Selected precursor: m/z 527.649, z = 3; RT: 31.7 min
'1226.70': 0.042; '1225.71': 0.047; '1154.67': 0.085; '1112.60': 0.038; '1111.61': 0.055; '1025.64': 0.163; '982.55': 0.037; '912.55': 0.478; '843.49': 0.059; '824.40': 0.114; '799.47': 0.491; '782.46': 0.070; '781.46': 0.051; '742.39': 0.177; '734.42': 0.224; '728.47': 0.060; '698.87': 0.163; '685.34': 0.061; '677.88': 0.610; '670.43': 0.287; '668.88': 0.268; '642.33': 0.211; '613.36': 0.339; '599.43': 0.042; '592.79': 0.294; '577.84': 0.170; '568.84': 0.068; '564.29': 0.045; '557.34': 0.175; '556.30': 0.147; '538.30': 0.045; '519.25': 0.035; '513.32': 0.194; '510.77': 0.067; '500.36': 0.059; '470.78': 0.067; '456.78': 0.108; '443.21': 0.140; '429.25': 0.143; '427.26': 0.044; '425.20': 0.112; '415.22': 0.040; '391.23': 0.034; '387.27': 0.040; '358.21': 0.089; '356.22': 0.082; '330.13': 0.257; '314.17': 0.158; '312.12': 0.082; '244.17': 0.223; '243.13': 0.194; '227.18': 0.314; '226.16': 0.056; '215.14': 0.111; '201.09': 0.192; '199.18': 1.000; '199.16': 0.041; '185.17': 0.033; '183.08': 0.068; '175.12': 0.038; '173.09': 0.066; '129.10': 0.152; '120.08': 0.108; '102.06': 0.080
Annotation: 199.18 = a2+ | 677.88 = y12++ | 799.47 = y7+ | 912.55 = y8+ | 613.36 = y11++ | 227.18 = b2+ | 670.43 = y6+ | 668.88 = y12-H2O++ | 330.13 = EAE internal | 734.42 = y13++ | 244.17 = y2+ | 243.13 = LE internal | 513.32 = y9++ | 201.09 = EA internal | 557.34 = y5+ | 577.84 = y10++ | 1025.64 = y9+ | 314.17 = LEA internal | 129.10 = y1-H2O+ | 556.30 = b5+ | 429.25 = y4+ | 443.21 = LEAE internal | 215.14 = LE-CO internal | 456.78 = y8++ | 358.21 = y3+ | 356.22 = b3+ | 312.12 = EAE-H2O internal | 102.06 = imm. E | 782.46 = b7+ | 568.84 = y10-H2O++ | 183.08 = EA-H2O internal | 173.09 = EA-CO internal | 226.16 = y2-H2O+ | 781.46 = y7-H2O+ | 1225.71 = y11+ | 427.26 = b4+ | 391.23 = y7-H2O++
Putative peptide: LLEAELLELKANPK - secure
Elemental formula: C72H125N17O22 | Theoretical neutral mass: 1579.9185 Da | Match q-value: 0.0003 | Specificity: one end was not made by the enzyme | Residues whose order the peaks leave open: P13-K14

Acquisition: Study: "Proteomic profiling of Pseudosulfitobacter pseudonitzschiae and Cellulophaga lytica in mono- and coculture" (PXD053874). The study covers Cellulophaga lytica and Pseudosulfitobacter pseudonitzschiae. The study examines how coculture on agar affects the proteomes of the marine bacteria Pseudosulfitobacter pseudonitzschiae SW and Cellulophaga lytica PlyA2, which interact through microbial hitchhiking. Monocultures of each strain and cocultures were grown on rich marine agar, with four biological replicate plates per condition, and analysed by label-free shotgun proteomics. Experimental condition: material: cells from agar colonies; medium: RMAR agar (1.2% agar). Protease: trypsin. The instrument in this experiment was Orbitrap Exploris 480; ions were fragmented by HCD.